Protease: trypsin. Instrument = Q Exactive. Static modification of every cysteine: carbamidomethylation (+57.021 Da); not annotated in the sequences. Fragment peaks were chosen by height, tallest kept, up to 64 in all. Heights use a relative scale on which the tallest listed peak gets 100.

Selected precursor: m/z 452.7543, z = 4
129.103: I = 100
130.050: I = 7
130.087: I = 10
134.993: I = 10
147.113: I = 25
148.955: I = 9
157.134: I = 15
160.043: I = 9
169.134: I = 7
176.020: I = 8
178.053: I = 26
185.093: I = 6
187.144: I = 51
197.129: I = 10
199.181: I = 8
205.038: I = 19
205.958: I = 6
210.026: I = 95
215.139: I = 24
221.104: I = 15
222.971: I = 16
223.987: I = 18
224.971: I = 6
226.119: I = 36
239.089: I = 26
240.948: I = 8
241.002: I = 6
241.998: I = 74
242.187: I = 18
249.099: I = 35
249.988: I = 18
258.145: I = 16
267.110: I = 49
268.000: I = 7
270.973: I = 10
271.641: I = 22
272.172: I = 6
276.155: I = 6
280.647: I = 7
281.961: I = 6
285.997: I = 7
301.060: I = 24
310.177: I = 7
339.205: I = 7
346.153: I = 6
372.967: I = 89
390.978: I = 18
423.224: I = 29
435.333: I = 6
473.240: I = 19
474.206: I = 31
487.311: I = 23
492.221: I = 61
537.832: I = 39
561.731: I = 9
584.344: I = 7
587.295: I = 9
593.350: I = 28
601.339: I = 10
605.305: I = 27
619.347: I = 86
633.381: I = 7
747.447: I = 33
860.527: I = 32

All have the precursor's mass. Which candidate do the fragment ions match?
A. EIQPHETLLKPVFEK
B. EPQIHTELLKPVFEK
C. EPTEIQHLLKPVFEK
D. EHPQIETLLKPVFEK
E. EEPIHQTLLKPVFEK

Selected: D, EHPQIETLLKPVFEK. In terms of matched b and y ions, the counts are 10 for A, 9 for B, 8 for C, 12 for D and 9 for E.

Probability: 0.99
Ions assigned: 129.103: y1-H2O, 130.087: y1-NH3, 147.113: y1, 249.099: b2-H2O, 258.145: y2-H2O, 267.110: b2, 276.155: y2, 310.177: y5²⁺, 339.205: internal PQI, 346.153: b3-H2O, 423.224: y3, 473.240: internal PVFE, 474.206: b4-H2O, 487.311: y8²⁺, 492.221: b4, 537.832: y9²⁺, 587.295: b5-H2O, 593.350: y10-H2O²⁺, 601.339: y5-H2O, 605.305: b5, 619.347: y5, 747.447: y6, 860.527: y7